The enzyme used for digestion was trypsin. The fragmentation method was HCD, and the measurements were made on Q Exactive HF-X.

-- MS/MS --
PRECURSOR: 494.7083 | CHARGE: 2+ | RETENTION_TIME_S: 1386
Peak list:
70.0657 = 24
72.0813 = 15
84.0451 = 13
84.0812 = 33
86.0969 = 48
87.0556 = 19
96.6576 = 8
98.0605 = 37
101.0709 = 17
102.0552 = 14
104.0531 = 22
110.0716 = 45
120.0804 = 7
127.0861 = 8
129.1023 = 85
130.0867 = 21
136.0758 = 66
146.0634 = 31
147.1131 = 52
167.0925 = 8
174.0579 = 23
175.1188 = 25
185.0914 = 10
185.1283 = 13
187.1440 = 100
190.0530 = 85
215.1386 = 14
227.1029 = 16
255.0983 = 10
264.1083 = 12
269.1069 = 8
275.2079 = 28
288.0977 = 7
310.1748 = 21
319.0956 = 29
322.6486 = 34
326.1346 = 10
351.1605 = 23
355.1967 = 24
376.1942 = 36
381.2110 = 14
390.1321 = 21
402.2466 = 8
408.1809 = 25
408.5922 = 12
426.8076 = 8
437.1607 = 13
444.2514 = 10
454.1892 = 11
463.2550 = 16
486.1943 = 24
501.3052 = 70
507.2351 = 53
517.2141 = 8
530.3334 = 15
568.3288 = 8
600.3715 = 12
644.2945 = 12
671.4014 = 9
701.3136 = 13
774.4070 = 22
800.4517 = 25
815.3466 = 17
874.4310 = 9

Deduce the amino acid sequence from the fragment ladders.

Precursor record: m/z 494.7083 | charge 2+ | neutral mass 987.402 Da.

y series, C-terminal end first, starting from the mass of water plus a proton (19.018):
y1 175.1188: +156.1010 = R
y3 376.1942: +201.0754 = a gap consistent with N + S
y4 507.2351: +131.0409 = M
y5 644.2945: +137.0594 = H
y6 701.3136: +57.0191 = G
y7 815.3466: +114.0330 = N
MH+ exceeds the last y ion by 173.06, corresponding to M with the terminal +42.01

Start at 1.007 (a proton) and follow the b series from the N-terminus:
b1 174.0579: +173.0506 = M with the terminal +42.01
b2 288.0977: +114.0398 = N

Result: [Acetyl]-MNGHM<201.0754>R, incomplete where a mass is shown.

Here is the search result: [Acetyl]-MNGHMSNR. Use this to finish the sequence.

Gap 201.0754 -> SN (201.075)
Calculated mass 987.401 Da; observed 987.402 Da.

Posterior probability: 99%
Fragment ions:
mz,ion
87.06,immonium N
104.05,immonium M
110.07,immonium H
146.06,a(1)
174.06,b(1)
175.12,y(1)
288.10,b(2)
322.65,y(5)(2+)
351.16,y(6)(2+)
376.19,y(3)
408.18,y(7)(2+)
486.19,precursor-NH3(2+)
507.24,y(4)
644.29,y(5)
701.31,y(6)
815.35,y(7)